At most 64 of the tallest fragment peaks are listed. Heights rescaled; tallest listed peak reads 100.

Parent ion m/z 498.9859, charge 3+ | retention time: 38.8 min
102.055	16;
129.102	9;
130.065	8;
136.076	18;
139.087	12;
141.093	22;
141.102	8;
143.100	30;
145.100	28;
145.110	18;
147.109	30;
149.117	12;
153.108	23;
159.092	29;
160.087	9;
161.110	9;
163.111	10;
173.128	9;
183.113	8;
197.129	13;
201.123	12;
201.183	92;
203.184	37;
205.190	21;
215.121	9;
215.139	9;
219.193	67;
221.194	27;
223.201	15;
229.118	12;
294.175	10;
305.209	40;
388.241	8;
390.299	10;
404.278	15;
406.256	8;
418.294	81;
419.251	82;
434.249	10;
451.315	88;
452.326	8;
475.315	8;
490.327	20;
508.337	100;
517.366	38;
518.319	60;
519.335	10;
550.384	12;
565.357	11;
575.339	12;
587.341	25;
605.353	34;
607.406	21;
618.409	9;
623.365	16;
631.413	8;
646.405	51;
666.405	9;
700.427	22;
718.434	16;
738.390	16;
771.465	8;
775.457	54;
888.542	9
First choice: (itraq8)-NVSIGIVGK(itraq8)
Certainty: firm
Chemical formula: C53[13C]14H119N17[15N]2O18
Theoretical neutral mass: 1493.9391 Da
Mass error: -2.1 ppm
Bond coverage: 8 of 8
From protein: Proteasome subunit alpha type-1 (PSMA1, P25786)
Explained peaks: [(508.337, "y2"), (451.315, "y1"), (419.251, "b1"), (518.319, "b2"), (775.457, "b5"), (305.209, "tag ion"), (605.353, "b3"), (587.341, "b3-H2O"), (700.427, "b4-H2O"), (607.406, "y3"), (490.327, "a2"), (718.434, "b4"), (888.542, "b6")]

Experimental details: Sample origin: Homo sapiens. Sample conditions: material: uterosacral ligament connective tissue. Digested with trypsin. Instrument: Q Exactive.